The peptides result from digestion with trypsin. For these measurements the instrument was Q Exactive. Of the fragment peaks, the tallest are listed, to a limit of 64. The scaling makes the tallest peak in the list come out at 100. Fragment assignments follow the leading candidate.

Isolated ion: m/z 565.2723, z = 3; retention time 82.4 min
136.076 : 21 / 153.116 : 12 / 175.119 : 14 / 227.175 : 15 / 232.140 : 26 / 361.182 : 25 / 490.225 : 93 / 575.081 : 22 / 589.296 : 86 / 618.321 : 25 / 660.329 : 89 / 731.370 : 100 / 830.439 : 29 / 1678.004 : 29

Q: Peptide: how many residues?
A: 16 residues long.

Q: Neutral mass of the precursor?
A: With 1.00728 as the proton mass, (m/z − 1.00728) × 3 = 1692.795 Da.

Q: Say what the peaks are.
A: 175.119 y1, 232.140 y2, 361.182 y3, 490.225 y4, 589.296 y5, 660.329 y6, 731.370 y7, 830.439 y8

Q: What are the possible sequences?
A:
1) ADDNFSTIVAAVEEGR | 0.99

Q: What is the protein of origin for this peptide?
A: Sarcoplasmic/endoplasmic reticulum calcium ATPase 1 (Atp2a1, Q8R429), residues 736 to 751; it is shared, with other genes numbering 1.

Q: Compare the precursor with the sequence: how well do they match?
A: The calculated m/z equals 565.2724; accordingly, the error equals -0.2 ppm.

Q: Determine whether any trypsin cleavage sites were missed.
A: Missed sites: 0.